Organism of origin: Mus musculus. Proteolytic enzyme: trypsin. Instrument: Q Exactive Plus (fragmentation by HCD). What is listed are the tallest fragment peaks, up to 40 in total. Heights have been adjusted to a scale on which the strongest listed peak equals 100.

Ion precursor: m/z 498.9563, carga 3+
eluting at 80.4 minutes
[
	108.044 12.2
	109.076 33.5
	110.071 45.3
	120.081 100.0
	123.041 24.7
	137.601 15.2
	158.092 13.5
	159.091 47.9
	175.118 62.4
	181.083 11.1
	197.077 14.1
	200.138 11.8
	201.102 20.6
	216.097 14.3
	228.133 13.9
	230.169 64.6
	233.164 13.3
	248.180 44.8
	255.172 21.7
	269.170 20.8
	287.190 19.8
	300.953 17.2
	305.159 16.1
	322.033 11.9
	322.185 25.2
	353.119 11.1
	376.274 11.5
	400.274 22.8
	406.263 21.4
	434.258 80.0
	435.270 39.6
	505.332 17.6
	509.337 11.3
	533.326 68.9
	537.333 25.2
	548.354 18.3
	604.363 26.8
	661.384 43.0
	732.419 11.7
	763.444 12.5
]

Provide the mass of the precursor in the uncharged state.
Taking the proton mass 1.00728 off the m/z and then multiplying by 3 gives 1493.847 Da.

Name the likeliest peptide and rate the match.
[TMT6plex]-GFVAGATNILFR - very strong, 99%

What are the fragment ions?
imm(F) at 120.081, y_1-NH3 at 158.092, y_1 at 175.118, NI-CO internal at 200.138, TN internal at 216.097, NI internal at 228.133, cleaved tag at 230.169, b_1 at 287.190, y_2-NH3 at 305.159, y_2 at 322.185, a_2 at 406.263, b_2 at 434.258, y_3 at 435.270, a_3 at 505.332, b_3 at 533.326, y_4 at 548.354, b_4 at 604.363, b_5 at 661.384, b_6 at 732.419, y_6 at 763.444

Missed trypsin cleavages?
None present.